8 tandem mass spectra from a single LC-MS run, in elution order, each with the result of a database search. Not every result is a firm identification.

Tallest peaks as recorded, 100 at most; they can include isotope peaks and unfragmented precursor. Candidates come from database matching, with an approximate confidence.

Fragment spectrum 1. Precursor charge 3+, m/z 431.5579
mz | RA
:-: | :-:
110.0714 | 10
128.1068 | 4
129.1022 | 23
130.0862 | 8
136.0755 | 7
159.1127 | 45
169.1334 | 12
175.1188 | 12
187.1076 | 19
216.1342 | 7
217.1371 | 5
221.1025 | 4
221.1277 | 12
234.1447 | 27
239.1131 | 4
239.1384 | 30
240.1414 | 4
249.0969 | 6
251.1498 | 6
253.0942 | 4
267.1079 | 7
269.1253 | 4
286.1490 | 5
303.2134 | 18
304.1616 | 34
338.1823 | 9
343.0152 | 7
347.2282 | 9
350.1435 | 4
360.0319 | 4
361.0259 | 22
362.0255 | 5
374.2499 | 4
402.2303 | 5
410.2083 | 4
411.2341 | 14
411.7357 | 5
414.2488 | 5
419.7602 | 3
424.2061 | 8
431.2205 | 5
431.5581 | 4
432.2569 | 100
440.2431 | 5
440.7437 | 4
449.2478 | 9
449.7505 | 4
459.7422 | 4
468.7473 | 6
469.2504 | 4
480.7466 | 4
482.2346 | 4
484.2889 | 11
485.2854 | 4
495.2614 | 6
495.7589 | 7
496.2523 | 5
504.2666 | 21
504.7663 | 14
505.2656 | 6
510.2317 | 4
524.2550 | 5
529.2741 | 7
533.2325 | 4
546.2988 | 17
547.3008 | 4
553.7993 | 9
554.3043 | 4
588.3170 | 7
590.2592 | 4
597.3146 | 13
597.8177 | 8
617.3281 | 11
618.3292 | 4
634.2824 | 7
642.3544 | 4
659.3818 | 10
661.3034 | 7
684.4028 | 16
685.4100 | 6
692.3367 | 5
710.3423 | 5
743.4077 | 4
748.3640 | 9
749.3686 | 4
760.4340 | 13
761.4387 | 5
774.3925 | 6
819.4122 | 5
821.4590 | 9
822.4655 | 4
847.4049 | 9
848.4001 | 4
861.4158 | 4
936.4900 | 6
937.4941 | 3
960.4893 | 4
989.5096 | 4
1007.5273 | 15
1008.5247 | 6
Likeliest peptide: no reliable match
Several fragments fit a peptide of similar m/z: VSVADHSLHLSK/3 at m/z 431.57, with 187.1076 (b2), 234.1447 (y2), 347.2282 (y3), 484.2889 (y4), 684.4028 (y6), 821.4590 (y7), 936.4900 (y8), 1007.5273 (y9)

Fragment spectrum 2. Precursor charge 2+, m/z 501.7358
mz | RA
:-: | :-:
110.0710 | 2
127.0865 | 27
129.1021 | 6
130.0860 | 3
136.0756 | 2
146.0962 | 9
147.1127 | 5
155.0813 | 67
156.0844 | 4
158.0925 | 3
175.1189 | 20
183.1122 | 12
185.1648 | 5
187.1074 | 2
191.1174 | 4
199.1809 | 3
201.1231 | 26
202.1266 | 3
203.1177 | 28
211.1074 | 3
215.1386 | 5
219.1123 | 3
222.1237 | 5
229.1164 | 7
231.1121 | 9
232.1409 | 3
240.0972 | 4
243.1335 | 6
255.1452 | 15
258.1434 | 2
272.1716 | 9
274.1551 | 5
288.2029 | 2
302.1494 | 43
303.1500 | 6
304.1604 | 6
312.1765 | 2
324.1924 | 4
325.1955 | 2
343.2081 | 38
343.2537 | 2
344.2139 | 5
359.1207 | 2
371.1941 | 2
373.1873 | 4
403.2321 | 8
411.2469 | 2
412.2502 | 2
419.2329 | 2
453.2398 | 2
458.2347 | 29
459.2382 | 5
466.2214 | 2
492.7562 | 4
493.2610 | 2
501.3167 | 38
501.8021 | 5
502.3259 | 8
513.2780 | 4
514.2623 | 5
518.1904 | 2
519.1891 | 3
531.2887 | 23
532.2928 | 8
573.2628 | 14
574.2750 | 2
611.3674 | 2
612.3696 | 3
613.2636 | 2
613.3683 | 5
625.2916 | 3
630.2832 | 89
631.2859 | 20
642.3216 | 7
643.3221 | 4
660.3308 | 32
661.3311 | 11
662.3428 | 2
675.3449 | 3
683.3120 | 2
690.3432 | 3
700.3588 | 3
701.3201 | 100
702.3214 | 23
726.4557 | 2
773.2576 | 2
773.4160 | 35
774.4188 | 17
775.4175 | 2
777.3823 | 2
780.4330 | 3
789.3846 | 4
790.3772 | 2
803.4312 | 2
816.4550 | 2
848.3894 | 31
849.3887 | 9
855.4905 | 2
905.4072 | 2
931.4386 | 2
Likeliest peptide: no peptide assigned

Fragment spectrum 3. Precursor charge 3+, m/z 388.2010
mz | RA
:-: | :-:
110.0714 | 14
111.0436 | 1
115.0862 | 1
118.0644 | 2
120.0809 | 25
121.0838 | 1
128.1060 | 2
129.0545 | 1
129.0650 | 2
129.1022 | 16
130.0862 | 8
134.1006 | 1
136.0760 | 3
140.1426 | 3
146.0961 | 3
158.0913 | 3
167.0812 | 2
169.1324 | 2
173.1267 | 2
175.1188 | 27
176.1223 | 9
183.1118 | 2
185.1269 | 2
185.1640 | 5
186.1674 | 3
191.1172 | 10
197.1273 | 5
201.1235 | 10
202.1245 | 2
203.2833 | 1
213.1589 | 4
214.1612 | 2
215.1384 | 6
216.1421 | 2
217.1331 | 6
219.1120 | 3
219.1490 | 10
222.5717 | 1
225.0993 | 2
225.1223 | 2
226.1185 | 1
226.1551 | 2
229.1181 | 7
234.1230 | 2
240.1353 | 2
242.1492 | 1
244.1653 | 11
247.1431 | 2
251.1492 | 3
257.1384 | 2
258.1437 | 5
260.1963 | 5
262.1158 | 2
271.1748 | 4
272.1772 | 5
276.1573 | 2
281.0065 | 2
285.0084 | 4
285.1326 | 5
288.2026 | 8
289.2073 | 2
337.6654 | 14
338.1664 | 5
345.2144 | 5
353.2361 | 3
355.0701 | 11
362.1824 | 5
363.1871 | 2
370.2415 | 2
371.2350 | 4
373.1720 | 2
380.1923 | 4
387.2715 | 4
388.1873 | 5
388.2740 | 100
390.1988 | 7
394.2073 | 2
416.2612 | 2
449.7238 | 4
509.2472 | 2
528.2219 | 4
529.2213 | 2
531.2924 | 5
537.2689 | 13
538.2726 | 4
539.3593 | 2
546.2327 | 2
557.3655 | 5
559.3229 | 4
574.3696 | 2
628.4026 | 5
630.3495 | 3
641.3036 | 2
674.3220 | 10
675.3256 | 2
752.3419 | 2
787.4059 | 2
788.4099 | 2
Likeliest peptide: FVEIHFNEK
Match probability: 0.95
Interpreted peaks: 120.0809 (imm F), 129.1022 (y1-H2O), 110.0714 (imm H), 337.6654 (y5²⁺), 537.2689 (y4), 219.1490 (a2), 674.3220 (y5), 130.0862 (y1-NH3), 390.1988 (y3), 258.1437 (y2-H2O), 362.1824 (internal EIH-H2O), 338.1664 (y5²⁺ M+1), 449.7238 (y7-H2O²⁺), 528.2219 (internal HFNE), 538.2726 (y4 M+1), 380.1923 (internal EIH), 787.4059 (y6), 394.2073 (y6²⁺), 675.3256 (y5 M+1), 276.1573 (y2), 363.1871 (internal EIH-H2O M+1), 247.1431 (b2), 373.1720 (y3-NH3), 529.2213 (internal HFNE M+1), 788.4099 (y6 M+1), 121.0838 (imm F M+1)

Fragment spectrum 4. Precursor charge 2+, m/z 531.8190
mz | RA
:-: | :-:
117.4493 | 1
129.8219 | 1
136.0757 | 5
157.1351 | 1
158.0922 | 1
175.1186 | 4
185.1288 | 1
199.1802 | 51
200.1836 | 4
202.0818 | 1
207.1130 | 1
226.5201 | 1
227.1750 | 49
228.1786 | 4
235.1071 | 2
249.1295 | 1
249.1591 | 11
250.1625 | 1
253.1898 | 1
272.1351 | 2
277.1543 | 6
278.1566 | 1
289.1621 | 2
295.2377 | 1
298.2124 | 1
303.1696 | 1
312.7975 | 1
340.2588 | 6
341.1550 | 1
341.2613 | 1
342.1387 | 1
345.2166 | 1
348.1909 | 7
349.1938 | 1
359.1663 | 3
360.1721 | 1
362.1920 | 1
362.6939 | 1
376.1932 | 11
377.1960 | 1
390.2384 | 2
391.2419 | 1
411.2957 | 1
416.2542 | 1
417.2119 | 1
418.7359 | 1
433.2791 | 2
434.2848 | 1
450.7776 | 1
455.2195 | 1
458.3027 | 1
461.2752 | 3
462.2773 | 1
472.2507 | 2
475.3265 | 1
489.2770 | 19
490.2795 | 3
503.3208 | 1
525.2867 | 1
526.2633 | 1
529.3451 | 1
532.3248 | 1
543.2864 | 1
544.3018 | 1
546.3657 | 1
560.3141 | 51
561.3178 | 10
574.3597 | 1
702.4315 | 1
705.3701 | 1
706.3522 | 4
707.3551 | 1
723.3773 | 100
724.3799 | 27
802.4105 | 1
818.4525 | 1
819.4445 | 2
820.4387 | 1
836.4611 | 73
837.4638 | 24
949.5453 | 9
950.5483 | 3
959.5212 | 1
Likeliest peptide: no confident match

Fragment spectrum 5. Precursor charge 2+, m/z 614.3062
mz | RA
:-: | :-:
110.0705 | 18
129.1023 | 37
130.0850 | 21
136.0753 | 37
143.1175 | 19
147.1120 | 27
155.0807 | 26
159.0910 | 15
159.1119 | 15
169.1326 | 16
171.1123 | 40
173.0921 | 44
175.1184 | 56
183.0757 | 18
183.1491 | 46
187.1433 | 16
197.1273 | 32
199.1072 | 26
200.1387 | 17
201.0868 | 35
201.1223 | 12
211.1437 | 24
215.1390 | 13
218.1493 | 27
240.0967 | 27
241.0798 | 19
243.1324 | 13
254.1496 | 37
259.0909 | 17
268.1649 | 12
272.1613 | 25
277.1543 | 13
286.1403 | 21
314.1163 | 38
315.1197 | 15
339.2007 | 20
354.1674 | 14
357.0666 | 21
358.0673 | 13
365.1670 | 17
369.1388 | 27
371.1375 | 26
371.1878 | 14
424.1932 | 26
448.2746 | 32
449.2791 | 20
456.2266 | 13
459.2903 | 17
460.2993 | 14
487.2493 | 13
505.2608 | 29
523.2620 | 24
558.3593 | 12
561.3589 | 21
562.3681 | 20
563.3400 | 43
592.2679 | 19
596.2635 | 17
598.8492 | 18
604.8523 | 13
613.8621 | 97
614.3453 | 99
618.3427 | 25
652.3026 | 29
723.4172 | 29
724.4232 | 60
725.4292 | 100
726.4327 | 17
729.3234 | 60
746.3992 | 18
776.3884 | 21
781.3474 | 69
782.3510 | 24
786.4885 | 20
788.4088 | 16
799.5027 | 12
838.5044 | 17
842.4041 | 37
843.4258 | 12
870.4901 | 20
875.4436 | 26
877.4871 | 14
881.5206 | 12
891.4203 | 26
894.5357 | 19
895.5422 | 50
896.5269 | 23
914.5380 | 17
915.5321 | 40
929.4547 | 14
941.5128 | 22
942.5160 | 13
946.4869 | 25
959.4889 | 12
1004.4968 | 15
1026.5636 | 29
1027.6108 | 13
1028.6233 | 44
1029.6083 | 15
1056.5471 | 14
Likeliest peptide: no confident match

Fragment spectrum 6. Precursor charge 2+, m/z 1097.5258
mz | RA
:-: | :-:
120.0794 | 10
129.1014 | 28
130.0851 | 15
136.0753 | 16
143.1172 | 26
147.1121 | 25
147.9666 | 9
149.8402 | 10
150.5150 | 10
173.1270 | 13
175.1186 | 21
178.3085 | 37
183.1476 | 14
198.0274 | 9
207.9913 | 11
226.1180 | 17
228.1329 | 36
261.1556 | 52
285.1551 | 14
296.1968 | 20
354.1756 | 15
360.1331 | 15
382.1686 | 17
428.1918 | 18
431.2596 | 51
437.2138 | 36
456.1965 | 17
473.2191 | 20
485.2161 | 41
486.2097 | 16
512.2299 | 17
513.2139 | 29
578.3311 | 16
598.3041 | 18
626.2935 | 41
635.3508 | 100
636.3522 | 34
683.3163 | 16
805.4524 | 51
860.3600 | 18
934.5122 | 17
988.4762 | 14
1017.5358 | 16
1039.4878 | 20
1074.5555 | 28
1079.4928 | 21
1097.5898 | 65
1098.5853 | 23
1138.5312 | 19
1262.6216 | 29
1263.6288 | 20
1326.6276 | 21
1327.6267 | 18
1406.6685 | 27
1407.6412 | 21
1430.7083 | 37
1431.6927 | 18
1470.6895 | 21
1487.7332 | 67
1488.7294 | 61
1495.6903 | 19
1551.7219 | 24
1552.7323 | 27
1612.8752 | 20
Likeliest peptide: GIGMGNLGPAGM[+15.9949]GMEGIGFGINK
Match probability: 0.35
Next best: GIGMGNIGPAGM[+15.9949]GMEGIGFGINK - 0.35; GIGMGNLGPAGMGM[+15.9949]EGIGFGINK - 0.20
Interpreted peaks (top candidate): 635.3508 (y6), 1487.7332 (y16-CH4SO), 1488.7294 (y16-CH4SO M+1), 261.1556 (y2), 431.2596 (y4), 805.4524 (y8), 626.2935 (b7-NH3), 1430.7083 (y15-CH4SO), 228.1329 (b3), 636.3522 (y6 M+1), 513.2139 (b6-NH3), 1262.6216 (y13-CH4SO), 129.1014 (y1-H2O), 1552.7323 (y16 M+1), 143.1172 (a2), 147.1121 (y1), 1551.7219 (y16), 1326.6276 (y13), 1263.6288 (y13-CH4SO M+1), 1495.6903 (b17-CH4SO), 1327.6267 (y13 M+1), 934.5122 (y9), 226.1180 (internal GPA), 512.2299 (b6-H2O), 683.3163 (b8-NH3), 578.3311 (y5), 360.1331 (internal GMGN), 130.0851 (y1-NH3), 285.1551 (internal GNL), 120.0794 (imm F)

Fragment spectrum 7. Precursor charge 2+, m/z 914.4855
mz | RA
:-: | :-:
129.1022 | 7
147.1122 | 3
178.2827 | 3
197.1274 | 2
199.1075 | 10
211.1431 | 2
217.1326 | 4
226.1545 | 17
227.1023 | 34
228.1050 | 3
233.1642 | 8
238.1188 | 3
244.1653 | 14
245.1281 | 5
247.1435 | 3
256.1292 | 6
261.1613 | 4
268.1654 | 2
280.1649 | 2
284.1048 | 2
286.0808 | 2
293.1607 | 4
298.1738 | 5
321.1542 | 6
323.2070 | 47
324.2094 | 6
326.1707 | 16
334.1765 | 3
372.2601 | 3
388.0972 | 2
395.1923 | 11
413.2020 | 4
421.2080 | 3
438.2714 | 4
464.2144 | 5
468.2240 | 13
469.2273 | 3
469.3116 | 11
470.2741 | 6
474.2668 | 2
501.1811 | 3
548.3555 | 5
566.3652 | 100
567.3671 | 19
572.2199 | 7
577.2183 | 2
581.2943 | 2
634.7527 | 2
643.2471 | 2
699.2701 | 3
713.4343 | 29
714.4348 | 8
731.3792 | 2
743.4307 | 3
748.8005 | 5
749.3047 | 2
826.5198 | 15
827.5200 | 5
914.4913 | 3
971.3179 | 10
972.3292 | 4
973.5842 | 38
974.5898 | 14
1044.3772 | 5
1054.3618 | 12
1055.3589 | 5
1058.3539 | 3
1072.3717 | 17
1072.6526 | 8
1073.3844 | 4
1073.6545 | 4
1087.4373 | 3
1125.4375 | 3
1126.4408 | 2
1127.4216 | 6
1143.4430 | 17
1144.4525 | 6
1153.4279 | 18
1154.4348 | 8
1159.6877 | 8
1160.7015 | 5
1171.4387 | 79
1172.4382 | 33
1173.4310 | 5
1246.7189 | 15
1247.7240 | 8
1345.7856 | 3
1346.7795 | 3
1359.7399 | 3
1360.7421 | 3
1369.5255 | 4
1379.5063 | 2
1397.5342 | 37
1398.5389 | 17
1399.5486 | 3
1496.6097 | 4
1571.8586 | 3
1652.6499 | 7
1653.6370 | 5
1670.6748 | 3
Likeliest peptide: unassigned

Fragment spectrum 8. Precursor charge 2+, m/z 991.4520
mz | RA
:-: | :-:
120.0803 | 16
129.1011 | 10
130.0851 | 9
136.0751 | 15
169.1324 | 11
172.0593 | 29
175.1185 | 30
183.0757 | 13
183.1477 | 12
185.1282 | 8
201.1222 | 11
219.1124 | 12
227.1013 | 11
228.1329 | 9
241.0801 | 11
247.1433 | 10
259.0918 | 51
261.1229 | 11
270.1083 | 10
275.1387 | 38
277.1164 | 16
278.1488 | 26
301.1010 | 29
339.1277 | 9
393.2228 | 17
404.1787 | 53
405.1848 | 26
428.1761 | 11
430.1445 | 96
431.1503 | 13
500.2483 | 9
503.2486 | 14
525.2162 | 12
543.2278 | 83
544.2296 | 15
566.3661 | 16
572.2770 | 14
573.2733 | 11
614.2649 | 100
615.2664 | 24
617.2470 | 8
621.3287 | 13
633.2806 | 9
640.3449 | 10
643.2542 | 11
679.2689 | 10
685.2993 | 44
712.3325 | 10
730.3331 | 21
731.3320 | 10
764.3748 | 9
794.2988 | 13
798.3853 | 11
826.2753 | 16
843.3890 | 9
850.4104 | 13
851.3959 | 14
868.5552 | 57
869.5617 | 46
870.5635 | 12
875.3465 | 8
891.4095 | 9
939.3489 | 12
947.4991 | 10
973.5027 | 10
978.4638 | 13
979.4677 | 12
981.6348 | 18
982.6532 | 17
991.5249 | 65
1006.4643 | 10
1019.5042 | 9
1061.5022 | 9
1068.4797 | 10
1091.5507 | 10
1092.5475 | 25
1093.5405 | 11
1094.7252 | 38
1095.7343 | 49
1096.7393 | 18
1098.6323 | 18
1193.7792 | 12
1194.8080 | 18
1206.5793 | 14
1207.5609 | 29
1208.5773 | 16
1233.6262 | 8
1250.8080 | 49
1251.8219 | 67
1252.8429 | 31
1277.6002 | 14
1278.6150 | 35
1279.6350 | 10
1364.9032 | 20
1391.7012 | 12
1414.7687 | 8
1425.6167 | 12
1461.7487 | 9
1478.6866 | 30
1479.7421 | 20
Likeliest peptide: not identified

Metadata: Taxonomy: Mus musculus. The peptides result from digestion with trypsin. Instrument: Orbitrap Fusion Lumos, HCD.